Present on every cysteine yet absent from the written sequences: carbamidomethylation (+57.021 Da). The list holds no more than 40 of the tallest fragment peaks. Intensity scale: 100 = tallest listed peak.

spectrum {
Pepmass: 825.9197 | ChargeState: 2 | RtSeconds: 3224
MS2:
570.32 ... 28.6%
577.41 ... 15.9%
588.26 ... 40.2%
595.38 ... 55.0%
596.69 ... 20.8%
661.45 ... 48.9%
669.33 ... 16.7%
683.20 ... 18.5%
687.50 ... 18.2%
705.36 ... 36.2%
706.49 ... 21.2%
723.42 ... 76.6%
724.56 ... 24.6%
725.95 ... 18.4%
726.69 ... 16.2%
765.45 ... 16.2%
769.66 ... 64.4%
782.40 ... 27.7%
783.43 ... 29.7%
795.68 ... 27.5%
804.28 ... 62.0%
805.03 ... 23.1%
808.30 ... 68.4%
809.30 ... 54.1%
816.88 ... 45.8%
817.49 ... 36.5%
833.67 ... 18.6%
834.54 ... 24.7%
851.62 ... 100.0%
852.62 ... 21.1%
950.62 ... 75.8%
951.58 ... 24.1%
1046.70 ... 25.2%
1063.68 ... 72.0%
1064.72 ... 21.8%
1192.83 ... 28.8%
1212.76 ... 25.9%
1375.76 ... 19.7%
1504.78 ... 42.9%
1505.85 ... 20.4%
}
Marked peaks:
595.38 → y4
723.42 → y5 +Q
851.62 → y6 +Q
950.62 → y7 +V
1063.68 → y8 +L
1192.83 → y9 +E
661.45 → y10++ +E
725.95 → y11++ +E
769.66 → y12++ +S
588.26 → b5
1212.76 → b10
1375.76 → b11 +Y
1504.78 → b12 +E
577.41 → y4-H2O
834.54 → y6-NH3
1046.70 → y8-NH3
570.32 → b5-H2O
782.40 → b7-H2O
816.88 → prec-H2O++
724.56 → y5 isotope
852.62 → y6 isotope
951.58 → y7 isotope
1064.72 → y8 isotope
1505.85 → b12 isotope
What it could be:
1) LSEEELVQQRYEK [near certain]
Molecular formula: C71H115N19O26
Precursor mass error: -0.7 ppm
Bonds covered: 12 of 12
Protein match: Acetyl-coenzyme A carboxylase carboxyl transferase subunit alpha (accA, O34847)
Location: 296-308
Species: Bacillus subtilis

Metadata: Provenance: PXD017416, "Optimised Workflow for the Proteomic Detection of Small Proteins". The material is from Bacillus subtilis subsp. subtilis str. 168. Recorded for this sample: strain: 168 trp+; material: cells; extract: Lys-C digest; method: LTQ Orbitrap Elite, CID. Method used for fragmentation: CID. Expect fragment mass errors of up to 0.5 m/z.